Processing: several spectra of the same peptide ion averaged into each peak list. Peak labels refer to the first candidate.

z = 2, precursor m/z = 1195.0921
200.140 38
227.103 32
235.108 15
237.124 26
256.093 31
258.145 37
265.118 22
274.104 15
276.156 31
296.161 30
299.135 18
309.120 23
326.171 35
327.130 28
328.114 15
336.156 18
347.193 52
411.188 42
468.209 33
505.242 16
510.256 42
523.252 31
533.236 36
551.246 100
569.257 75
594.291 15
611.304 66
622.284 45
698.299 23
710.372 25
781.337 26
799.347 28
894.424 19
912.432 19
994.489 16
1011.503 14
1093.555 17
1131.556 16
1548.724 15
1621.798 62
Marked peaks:
  276.156 y2+ +EK
  347.193 y3+ +A
  510.256 y4+ +Y
  611.304 y5+ +T
  710.372 y6+ +V
  1621.798 y14+
  296.161 b3+ +Q[Gln->pyro-Glu]LA
  411.188 b4+ +D
  468.209 b5+ +G
  569.257 b6+ +T
  994.489 b10+
  1093.555 b11+ +V
  258.145 y2-H2O+
  551.246 b6-H2O+
  622.284 b7-H2O+
  1548.724 b15-H2O+
  200.140 AK internal
  227.103 PE internal
  235.108 YA internal
  237.124 TY-CO internal
  256.093 DGT-H2O internal
  265.118 TY internal
  274.104 DGT internal
  326.171 PEV internal
  336.156 TYA internal
  698.299 PEVQDE internal
Assignment: Q[Gln->pyro-Glu]LADGTAKPEVQDETLVTYAEK
Probability correct: 0.99
PTMs: cyclisation to pyroglutamate on Q1 | Chemical formula: C104H165N25O39 | Calculated monoisotopic mass: 2388.1697 Da | Protein: Methionyl-tRNA formyltransferase (fmt, P23882) | Order taken from the database: Q1-A3, A7-K8, P9-E10, Q12-L16, E21-K22

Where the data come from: Material from Escherichia coli was analysed. Fragmentation type: HCD.